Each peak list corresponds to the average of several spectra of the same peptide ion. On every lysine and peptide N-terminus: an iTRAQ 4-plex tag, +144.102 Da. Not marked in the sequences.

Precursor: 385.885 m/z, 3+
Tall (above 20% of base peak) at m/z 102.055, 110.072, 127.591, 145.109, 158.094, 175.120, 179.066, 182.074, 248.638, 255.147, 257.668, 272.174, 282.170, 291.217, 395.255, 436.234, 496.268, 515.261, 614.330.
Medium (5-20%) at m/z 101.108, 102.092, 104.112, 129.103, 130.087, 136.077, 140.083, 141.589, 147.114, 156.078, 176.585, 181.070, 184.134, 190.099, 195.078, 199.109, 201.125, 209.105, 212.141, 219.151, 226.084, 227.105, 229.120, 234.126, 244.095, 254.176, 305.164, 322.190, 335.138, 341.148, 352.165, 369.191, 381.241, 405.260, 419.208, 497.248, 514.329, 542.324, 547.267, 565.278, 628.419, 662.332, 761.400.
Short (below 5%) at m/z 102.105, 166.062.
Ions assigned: 175.120 [y1], 272.174 [y2], 515.261 [y4], 614.330 [y5], 761.400 [y6], 282.170 [b1], 141.589 [b1++], 395.255 [b2], 542.324 [b3], 158.094 [y1-NH3], 255.147 [y2-NH3], 369.191 [y3-NH3], 497.248 [y4-H2O], 254.176 [a1], 514.329 [a3], 201.125 [int(VE-CO)], 226.084 [int(EN-H2O)], 229.120 [int(VE)], 244.095 [int(EN)], 341.148 [int(ENP)], 102.055 [Imm-E], 110.072 [Imm-H], 145.109 [cleaved tag]
First choice: HIFVENPR
Confidence: 99%
Chemical formula: C50[13C]3H82N15[15N]O13
Explained intensity: 56%
Residues whose order the peaks leave open: E5-N6

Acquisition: The sample derives from Plasmodium falciparum. Fragmentation | HCD.